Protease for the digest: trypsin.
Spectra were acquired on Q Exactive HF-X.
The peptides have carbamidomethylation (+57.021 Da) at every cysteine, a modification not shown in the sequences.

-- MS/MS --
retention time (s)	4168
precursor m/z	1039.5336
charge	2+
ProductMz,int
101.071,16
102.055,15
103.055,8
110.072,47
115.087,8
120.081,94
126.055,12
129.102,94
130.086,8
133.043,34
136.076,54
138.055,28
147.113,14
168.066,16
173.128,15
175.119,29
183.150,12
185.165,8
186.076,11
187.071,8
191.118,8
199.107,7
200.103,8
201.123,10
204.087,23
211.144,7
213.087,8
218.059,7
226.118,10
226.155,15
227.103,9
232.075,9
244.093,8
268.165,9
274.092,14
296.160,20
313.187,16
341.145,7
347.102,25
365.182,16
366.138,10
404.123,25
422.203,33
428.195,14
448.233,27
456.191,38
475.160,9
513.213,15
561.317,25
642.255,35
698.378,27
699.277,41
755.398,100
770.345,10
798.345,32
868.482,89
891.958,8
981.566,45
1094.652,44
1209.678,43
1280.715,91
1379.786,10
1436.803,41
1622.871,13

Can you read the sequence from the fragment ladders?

With m/z 1039.5336 and charge 2+, the precursor has a neutral mass of 2077.053 Da.

The y series goes from the C-terminus, and its starting value is water plus a proton (19.018):
y1 175.119: +156.101 = R
y3 448.233: +273.114 = maybe C(+57.02) + L/I, or S + W; order not shown
y4 561.317: +113.084 = L/I
y5 698.378: +137.061 = H
y6 755.398: +57.020 = G
y7 868.482: +113.084 = L/I
y8 981.566: +113.084 = L/I
y9 1094.652: +113.086 = L/I
y10 1209.678: +115.026 = D
y11 1280.715: +71.037 = A
y12 1379.786: +99.071 = V
y13 1436.803: +57.017 = G
y ion 1622.871: +186.068 = maybe W, or A + D, or E + G; order not shown
Delta mass, final y ion to intact peptide (MH+): 455.19 = residues not identified by this step

b series, N-terminal residue first, counted from a proton (1.007):
b ion 296.160: +295.153 = residues not identified by this step
b ion 456.191: +160.031 = C(+57.02)
b ion 513.213: +57.022 = G
b ion 642.255: +129.042 = E
b ion 699.277: +57.022 = G
b ion 798.345: +99.068 = V

Together the steps give (295.153 Da)CGEGVADLLLGHL(273.114 Da)R, with each open stretch written as its mass. Any L could be I.

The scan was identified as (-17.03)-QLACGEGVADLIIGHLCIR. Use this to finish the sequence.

The gap of 295.153 is (-17.03)-QLA, calculated 295.153.
The gap of 273.114 is C(+57.02)I, calculated 273.115.
Calculated mass 2077.045 Da; observed 2077.053 Da.

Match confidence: almost certain, 99%
Ions assigned: 101.071 (immonium Q) | 102.055 (immonium E) | 110.072 (immonium H) | 133.043 (immonium C(cam)) | 175.119 (y1) | 187.071 (int GE) | 218.059 (int CG) | 232.075 (int AC) | 244.093 (int GEG) | 268.165 (a3) | 296.160 (b3) | 347.102 (int CGE) | 404.123 (int CGEG) | 428.195 (a4) | 448.233 (y3) | 456.191 (b4) | 513.213 (b5) | 561.317 (y4) | 642.255 (b6) | 698.378 (y5) | 699.277 (b7) | 755.398 (y6) | 770.345 (a8) | 798.345 (b8) | 868.482 (y7) | 891.958 (y16 2+) | 981.566 (y8) | 1094.652 (y9) | 1209.678 (y10) | 1280.715 (y11) | 1379.786 (y12) | 1436.803 (y13) | 1622.871 (y15)